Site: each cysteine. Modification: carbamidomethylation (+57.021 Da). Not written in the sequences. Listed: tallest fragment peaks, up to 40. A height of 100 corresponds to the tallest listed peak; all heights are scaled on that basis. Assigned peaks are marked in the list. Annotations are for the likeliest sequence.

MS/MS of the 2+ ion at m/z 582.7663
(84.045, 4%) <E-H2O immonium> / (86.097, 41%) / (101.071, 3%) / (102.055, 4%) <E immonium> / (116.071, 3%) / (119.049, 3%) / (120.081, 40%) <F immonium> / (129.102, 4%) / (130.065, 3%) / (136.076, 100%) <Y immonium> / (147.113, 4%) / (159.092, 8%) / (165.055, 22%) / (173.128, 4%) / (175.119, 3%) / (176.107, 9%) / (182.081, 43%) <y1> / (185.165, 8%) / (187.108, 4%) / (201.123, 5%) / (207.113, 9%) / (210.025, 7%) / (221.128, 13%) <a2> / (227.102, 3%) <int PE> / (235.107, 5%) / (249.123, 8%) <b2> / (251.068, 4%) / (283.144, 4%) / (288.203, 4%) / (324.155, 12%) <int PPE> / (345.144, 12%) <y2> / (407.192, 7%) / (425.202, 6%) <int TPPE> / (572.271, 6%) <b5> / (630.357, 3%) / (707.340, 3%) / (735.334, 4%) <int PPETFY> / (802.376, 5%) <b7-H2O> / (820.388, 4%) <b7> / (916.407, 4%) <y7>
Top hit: FTPPETFYY - 98%
Molecular formula: C59H73N9O16
Calculated mass: 1163.5175 Da
Mass error: +0.4 ppm
Backbone bonds with an ion: 4 of 8
Protein's organism: Porites lobata
Precursor neutral mass: 1163.518 Da
Termini: one end was not made by the enzyme
Stretches of unproven order: F1-T2, P3-E5, T6-F7

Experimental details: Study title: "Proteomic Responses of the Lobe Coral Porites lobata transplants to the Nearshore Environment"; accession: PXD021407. This sample is of Porites lobata origin. Reciprocal transplant experiment with lobe coral colonies from a polluted nearshore site and a less polluted offshore site, testing whether the populations are locally adapted. Fragments of three colonies per population were back- or cross-transplanted for 30 days (4 origin-by-site treatments) and the coral host proteome was compared. Coral host S9 fraction in 6 M urea, centrifuged to remove zooxanthellae; reduced, alkylated, trypsin-digested; nanoLC C18 (5-35% acetonitrile, 90 min) on Q Exactive, top-20 DDA, triplicate injections, QC every 5th injection. Sample conditions: material: coral fragment; extract: host S9 post-mitochondrial protein fraction, tryptic digest. The peptides result from digestion with trypsin. Note that the data were acquired on Q Exactive with HCD fragmentation.